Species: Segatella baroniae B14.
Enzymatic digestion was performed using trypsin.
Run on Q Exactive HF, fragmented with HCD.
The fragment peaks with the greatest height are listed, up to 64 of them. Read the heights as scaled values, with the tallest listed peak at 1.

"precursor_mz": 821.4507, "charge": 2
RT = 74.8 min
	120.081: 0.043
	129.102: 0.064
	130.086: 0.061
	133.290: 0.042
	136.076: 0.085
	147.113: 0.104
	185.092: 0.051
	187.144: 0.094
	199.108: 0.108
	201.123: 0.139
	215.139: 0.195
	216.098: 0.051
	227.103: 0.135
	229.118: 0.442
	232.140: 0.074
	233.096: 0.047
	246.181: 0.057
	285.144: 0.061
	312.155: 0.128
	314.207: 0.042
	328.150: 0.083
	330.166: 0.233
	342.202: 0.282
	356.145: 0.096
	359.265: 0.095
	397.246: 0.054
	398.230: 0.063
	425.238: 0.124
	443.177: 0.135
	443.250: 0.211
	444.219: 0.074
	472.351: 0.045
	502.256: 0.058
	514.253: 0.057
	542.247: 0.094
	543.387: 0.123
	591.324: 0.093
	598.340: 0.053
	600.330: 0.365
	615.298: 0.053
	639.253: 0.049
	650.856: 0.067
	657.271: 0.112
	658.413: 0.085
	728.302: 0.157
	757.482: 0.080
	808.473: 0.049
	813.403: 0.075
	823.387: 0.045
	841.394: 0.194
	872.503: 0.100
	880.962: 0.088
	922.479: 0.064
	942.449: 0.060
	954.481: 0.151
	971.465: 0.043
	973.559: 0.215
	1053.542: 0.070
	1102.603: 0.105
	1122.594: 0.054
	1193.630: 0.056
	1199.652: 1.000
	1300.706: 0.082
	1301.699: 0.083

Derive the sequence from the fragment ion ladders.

Precursor m/z 821.4507 at 2+ works out to 1640.887 Da neutral mass.

y ions read from the C-terminal end; the starting point is water plus a proton (19.018):
y1 147.113: +128.095 = K
y2 246.181: +99.068 = V
y3 359.265: +113.084 = L/I
y4 472.351: +113.086 = L/I
y5 543.387: +71.036 = A
y6 658.413: +115.026 = D
y7 757.482: +99.069 = V
y8 872.503: +115.021 = D
y9 973.559: +101.056 = T
y10 1102.603: +129.044 = E
y11 1199.652: +97.049 = P
y12 1300.706: +101.054 = T
Subtract the last y ion from the whole peptide (MH+): 341.19 = a stretch that the mass alone does not identify

b ions: N-terminus first, starting mass one proton (1.007):
b2 229.118: +228.111 = a gap consistent with D + L/I, or E + V, or M + P
b3 342.202: +113.084 = L/I
b4 443.250: +101.048 = T

Sequence with mass gaps: <228.111>LTPETDVDALLVK. L stands for leucine or isoleucine, which have the same mass.

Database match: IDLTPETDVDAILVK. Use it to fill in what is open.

228.111: ID, 228.111 by calculation
Its calculated mass is 1640.887 Da, and the precursor gives 1640.887.

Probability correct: 0.99
Annotated peaks: 1199.652 y11, 229.118 b2, 600.330 y11++, 342.202 b3, 330.166 internal DLT, 973.559 y9, 443.250 b4, 215.139 internal LT, 201.123 a2, 227.103 internal PE, 443.177 internal PETD, 312.155 internal DLT-H2O, 425.238 b4-H2O, 543.387 y5, 657.271 internal PETDVD, 199.108 internal TP, 1102.603 y10, 147.113 y1, 872.503 y8, 359.265 y3, 542.247 internal PETDV, 187.144 internal LT-CO, 591.324 y11-H2O++, 658.413 y6, 328.150 internal TPE, 1301.699 y12 iso1, 1300.706 y12, 757.482 y7, 650.856 y12++, 129.102 y1-H2O, 130.086 y1-NH3, 246.181 y2, 472.351 y4, 314.207 a3